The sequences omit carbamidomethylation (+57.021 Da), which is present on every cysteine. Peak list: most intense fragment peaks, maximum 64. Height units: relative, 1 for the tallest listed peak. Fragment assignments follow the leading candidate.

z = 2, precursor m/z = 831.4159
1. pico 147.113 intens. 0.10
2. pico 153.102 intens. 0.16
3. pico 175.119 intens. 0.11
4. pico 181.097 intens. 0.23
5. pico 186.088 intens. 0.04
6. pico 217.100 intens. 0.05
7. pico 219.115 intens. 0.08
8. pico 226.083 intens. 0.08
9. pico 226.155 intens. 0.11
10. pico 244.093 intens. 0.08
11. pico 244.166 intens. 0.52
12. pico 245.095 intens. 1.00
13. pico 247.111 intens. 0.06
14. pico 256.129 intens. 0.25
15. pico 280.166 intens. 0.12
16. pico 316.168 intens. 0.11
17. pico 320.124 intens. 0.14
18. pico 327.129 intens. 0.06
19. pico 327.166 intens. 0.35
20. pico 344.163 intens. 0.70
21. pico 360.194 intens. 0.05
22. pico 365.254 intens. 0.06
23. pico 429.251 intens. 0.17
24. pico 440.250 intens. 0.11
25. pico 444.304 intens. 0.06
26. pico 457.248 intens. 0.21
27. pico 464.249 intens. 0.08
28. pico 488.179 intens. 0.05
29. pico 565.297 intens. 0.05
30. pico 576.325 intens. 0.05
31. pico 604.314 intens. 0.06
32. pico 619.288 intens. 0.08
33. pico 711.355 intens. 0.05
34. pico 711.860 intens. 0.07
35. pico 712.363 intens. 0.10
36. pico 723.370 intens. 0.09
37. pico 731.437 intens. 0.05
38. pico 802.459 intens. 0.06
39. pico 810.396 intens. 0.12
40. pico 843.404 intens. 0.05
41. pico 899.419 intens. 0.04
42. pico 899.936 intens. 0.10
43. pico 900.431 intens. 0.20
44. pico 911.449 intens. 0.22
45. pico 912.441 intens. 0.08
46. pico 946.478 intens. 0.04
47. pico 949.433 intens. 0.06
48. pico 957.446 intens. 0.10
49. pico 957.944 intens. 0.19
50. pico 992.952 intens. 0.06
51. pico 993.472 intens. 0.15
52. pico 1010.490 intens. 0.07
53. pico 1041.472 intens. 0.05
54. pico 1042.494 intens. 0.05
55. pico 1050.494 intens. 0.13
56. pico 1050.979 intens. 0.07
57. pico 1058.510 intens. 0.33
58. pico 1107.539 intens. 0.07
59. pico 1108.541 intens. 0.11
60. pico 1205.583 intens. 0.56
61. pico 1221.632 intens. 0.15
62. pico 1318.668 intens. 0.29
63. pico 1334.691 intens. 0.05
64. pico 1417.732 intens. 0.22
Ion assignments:
y1: 147.113
b2-CH4SO: 181.097
a2: 217.100
int M[Oxidation]V-CO: 219.115
y2-H2O: 226.155
y2: 244.166
b2: 245.095
int M[Oxidation]V: 247.111
b3-CH4SO: 280.166
a3: 316.168
b3: 344.163
int M[Oxidation]VI: 360.194
a4: 429.251
b4: 457.248
y4: 464.249
y5: 565.297
b5: 604.314
y7: 723.370
y8: 810.396
y9: 911.449
y10: 1058.510
y11: 1205.583
y12: 1318.668
y13: 1417.732
ID: PM[Oxidation]VIFFTSGTTGYPK [90%]; P[Oxidation]MVIFFTSGTTGYPK [10%]
Positional isomers that this scan does not fully resolve.
Modified residues: oxidation on M2
Molecular formula: C78H116N16O22S
Calculated monoisotopic mass: 1660.8171 Da
Measured neutral mass: 1660.817 Da
Peptide ends: one end was not made by the enzyme
Order not shown by the fragments: P1-M2, G9-T10, G12-Y13

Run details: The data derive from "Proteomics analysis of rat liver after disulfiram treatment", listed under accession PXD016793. The material is from Rattus norvegicus. Experimental condition: strain: Sprague-Dawley; material: liver; treatment: disulfiram; dose: 100 mg/kg body weight; medium: standard diet; time: 12 weeks. Proteins were cut into peptides with trypsin. These are HCD spectra acquired on Q Exactive.